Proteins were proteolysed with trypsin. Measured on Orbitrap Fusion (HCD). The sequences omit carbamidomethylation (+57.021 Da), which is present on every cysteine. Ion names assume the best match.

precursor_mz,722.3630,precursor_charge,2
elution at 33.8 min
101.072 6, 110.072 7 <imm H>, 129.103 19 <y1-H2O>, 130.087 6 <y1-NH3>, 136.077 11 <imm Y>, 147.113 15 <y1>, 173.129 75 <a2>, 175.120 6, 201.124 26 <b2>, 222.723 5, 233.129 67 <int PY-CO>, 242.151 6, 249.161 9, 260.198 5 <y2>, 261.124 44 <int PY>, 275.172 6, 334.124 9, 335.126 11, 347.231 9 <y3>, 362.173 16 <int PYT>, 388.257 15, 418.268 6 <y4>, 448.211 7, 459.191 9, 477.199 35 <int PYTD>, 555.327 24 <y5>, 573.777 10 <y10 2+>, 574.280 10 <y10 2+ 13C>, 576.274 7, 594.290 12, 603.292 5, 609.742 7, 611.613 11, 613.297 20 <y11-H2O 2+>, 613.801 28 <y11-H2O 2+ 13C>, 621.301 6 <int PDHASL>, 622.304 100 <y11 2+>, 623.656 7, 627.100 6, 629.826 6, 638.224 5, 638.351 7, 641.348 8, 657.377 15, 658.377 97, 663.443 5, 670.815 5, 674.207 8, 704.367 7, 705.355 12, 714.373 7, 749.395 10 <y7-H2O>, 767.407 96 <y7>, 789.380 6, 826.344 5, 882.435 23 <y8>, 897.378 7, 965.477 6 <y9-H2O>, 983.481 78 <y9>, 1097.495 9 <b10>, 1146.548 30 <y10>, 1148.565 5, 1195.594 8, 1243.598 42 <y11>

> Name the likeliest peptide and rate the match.
TVPYTDPDHASLK (secure, 99%)

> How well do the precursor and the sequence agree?
The calculated value is m/z 722.3594, and the resulting error is +5.0 ppm.

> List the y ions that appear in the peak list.
y1, y2, y3, y4, y5, y7, y8, y9, y10 and y11.

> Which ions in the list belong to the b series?
b2 and b10.

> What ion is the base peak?
Identity of m/z 622.304: y11 2+ - the last 11 residues (PYTDPDHASLK), charge 2+.